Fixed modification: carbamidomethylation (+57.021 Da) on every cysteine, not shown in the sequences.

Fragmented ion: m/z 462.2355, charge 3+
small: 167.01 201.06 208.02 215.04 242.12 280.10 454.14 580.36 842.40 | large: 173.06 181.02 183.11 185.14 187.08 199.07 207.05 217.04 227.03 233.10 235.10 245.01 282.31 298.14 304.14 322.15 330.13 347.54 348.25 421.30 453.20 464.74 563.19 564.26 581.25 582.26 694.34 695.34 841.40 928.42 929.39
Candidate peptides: {"EDVLSFIQMHR(+10.01)": 0.99}
Calculated monoisotopic mass: 1383.6844 Da
Precursor error: +0.2 ppm
Cleavages seen: 8 of 10
Order taken from the database: E1-D2, V3-L4
Assigned peaks:
185.14 → y1
322.15 → y2
453.20 → y3
581.25 → y4
694.34 → y5
841.40 → y6
421.30 → y6^2
928.42 → y7
464.74 → y7^2
245.01 → b2
167.01 → y1-H2O
304.14 → y2-H2O
563.19 → y4-H2O
564.26 → y4-NH3
217.04 → a2
227.03 → b2-H2O or y3^2
454.14 → y3+i
582.26 → y4+i
695.34 → y5+i
842.40 → y6+i
929.39 → y7+i

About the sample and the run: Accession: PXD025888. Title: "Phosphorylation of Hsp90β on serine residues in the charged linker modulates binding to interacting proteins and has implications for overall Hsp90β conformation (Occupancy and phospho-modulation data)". The biological material was derived from Homo sapiens. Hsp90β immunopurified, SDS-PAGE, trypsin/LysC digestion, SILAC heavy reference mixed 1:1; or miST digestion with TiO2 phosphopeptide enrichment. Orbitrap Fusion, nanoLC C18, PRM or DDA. The peptides were measured on Orbitrap Fusion. Expect fragment mass errors of up to 0.5 m/z.